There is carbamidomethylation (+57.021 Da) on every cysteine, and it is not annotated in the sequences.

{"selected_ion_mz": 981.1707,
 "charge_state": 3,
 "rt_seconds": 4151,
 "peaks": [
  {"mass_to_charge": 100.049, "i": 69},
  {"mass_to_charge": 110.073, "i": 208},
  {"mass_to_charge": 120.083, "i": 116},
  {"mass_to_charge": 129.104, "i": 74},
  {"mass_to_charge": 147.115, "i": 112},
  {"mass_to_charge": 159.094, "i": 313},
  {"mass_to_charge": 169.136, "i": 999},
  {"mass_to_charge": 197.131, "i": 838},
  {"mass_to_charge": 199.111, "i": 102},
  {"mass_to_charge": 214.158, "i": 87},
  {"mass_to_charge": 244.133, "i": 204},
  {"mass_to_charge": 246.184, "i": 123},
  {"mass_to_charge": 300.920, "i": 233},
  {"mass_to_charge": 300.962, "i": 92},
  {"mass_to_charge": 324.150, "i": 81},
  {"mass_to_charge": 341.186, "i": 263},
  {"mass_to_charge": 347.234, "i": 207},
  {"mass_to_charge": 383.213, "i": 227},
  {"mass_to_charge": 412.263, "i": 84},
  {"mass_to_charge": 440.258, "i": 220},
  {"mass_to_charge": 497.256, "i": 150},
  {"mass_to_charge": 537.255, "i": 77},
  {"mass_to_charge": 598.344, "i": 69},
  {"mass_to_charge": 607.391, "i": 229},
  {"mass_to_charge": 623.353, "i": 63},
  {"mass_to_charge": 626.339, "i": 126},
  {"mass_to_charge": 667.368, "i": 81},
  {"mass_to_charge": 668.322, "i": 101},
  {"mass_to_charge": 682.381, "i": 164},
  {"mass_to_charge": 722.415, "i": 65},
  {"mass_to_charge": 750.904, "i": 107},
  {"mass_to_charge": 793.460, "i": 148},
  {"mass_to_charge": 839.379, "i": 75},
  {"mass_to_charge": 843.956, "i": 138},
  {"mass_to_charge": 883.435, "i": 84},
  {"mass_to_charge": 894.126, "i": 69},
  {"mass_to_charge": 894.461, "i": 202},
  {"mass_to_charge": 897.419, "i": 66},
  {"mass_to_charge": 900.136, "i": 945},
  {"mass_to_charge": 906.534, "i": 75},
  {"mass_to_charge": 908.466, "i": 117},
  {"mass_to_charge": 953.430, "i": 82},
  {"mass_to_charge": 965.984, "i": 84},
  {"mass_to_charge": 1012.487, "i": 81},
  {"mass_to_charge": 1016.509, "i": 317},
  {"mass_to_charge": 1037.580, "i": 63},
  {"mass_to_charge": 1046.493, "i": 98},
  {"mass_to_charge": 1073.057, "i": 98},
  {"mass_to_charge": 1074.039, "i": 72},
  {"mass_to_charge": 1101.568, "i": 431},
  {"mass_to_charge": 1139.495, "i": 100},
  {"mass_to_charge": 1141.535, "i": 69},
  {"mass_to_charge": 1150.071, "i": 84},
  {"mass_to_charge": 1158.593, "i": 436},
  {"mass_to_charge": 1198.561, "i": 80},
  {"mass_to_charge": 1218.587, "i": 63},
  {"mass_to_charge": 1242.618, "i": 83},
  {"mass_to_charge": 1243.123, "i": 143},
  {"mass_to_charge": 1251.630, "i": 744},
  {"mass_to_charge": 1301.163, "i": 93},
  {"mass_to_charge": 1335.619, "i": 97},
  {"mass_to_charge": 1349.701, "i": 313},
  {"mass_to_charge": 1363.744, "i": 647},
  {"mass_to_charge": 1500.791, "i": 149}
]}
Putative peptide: SGVPVWNGLTDEWHPTQMIADFLTVK
Probability: 99%
Modifications: none; Precursor mass error: +14.4 ppm; Explained intensity: 76%; Bond coverage: 20 of 25; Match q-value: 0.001; Precursor neutral mass: 2940.490 Da; Residues whose order the peaks leave open: S1-V3, P15-Q17, F22-L23
Marked peaks:
- internal VP-CO, 169.136
- internal VP, 197.131
- y21++, 1251.630
- y12, 1363.744
- y20++, 1158.593
- y19++, 1101.568
- y17++, 1016.509
- imm W, 159.094
- y23++, 1349.701
- b4, 341.186
- y5, 607.391
- internal PVW, 383.213
- b5, 440.258
- imm H, 110.073
- y3, 347.234
- b3, 244.133
- y12++, 682.381
- internal PVWN, 497.256
- y13, 1500.791
- y7, 793.460
- y21-NH3++, 1243.123
- y14++, 843.956
- b6, 626.339
- y2, 246.184
- y15++, 908.466
- imm F, 120.083
- y1, 147.115
- y13++, 750.904
- internal PT, 199.111
- y18++, 1073.057
- y22++, 1301.163
- a5, 412.263
- y20-NH3++, 1150.071
- y16++, 965.984
- y21-H2O++, 1242.618
- internal PVWNGL, 667.368
- internal WH, 324.150
- y8, 906.534
- y1-H2O, 129.104
- a6, 598.344
- y6, 722.415
- y9, 1037.580

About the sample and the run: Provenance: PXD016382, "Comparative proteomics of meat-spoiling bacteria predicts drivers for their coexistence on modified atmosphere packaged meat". Conditions of this sample: material: bacterial cells; medium: meat simulation medium; time: exponential growth phase. Enzyme: trypsin. The mass spectrometer used was Q Exactive HF-X, with HCD as the fragmentation method.